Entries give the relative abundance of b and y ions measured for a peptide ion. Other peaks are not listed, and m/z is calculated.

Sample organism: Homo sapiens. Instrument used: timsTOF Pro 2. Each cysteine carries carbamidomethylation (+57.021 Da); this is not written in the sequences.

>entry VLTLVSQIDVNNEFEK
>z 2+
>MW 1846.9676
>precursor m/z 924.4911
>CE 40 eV
Ion m/z,I,ion
314.2074,100,b3
427.2915,74,b4
526.3599,85,b5
613.3920,82,b6
666.3093,21,y5
741.4505,58,b7
780.3522,46,y6
854.5346,44,b8
879.4207,26,y7
969.5615,18,b9
994.4476,26,y8
1068.6299,50,b10
1107.5317,50,y9
1182.6729,28,b11
1235.5902,46,y10
1322.6223,35,y11
//

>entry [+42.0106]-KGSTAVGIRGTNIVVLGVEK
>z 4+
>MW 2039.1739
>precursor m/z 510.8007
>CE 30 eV
Ion m/z,I,ion
276.1554,30,y2
375.2238,23,y3
432.2453,27,y4
545.3293,16,y5
592.8228,15,b12²⁺
644.3978,28,y6
698.8990,21,b14²⁺
727.9381,26,y14²⁺
743.4662,9,y7
748.4332,31,b15²⁺
804.9752,100,b16²⁺
812.9908,40,y16²⁺
833.4860,53,b17²⁺
863.5147,13,y17²⁺
883.0201,36,b18²⁺
935.5414,41,y19²⁺
//

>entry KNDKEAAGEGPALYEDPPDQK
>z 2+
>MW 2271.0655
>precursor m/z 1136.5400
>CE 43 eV
Ion m/z,I,ion
487.2511,71,y4
584.3038,100,y5
757.3839,71,b7
1329.6321,16,y12
1688.7762,88,b16
//

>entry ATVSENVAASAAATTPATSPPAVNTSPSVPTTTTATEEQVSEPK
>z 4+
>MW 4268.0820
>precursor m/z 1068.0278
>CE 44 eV
Ion m/z,I,ion
701.3464,27,b7
816.4098,100,y7
1046.5000,15,y9
1117.5371,38,y10
1143.5641,64,b13
1328.1534,42,y26²⁺
1462.7222,63,y29²⁺
//

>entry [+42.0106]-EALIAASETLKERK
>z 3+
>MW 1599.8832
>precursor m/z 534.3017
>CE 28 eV
Ion m/z,I,ion
452.2665,87,y7²⁺
531.3011,71,y9²⁺
566.8196,96,y10²⁺
585.3243,36,b11²⁺
611.3399,32,b6
623.3617,69,y11²⁺
649.8455,87,b12²⁺
673.4355,48,y5
679.9037,100,y12²⁺
715.4223,78,y13²⁺
774.4832,34,y6
//